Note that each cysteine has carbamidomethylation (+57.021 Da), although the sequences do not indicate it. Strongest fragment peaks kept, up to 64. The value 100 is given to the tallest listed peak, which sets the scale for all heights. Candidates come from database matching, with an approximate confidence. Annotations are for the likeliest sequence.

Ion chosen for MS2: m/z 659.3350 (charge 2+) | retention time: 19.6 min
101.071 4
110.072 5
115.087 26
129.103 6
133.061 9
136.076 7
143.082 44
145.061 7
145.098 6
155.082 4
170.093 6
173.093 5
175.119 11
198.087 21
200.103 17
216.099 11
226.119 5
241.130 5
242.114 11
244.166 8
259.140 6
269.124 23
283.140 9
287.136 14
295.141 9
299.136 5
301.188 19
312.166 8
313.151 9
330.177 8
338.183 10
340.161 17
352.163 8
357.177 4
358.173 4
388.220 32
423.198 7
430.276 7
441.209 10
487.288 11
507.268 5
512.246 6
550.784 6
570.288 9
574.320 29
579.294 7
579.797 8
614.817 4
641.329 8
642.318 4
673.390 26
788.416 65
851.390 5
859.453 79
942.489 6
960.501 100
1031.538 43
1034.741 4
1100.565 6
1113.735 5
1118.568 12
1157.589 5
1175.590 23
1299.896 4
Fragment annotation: 244.166 y2, 301.188 y3, 388.220 y4, 487.288 y5, 574.320 y6, 673.390 y7, 788.416 y8, 859.453 y9, 960.501 y10, 1031.538 y11, 1118.568 y12, 1175.590 y13, 143.082 b2, 200.103 b3, 287.136 b4, 358.173 b5, 129.103 y1-18, 942.489 y10-18, 507.268 y11-18(2+), 1100.565 y12-18, 550.784 y12-18(2+), 1157.589 y13-18, 579.294 y13-18(2+), 614.817 y14-18(2+), 269.124 b4-18, 340.161 b5-18, 441.209 b6-18, 512.246 b7-18, 115.087 a2, 259.140 a4, 330.177 a5, 145.061 int. GS, 145.098 int. AT-28, 155.082 int. GP, 173.093 int. AT, 198.087 int. AGS-18, 216.099 int. AGS, 242.114 int. SGP, 579.797 y13-18(2+) isotope
Best hit: AAGSATADVSVSGPK [99%]
Modified residues: none | Chemical formula: C54H92N16O22 | Error: -1.3 ppm | Intensity explained: 82% | Backbone bonds with an ion: 12 of 14 | Protein: Low molecular weight antigen MTB12 (mtb12, P9WIN7) | Protein positions: 121-135 | Precursor neutral mass: 1316.655 Da | Residues the ladder does not order: P14-K15

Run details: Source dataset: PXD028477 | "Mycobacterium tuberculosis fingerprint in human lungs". Species listed for the study: Homo sapiens and Mycobacterium tuberculosis H37Rv. Digestion of the proteins employed trypsin. Measured on Q Exactive HF-X.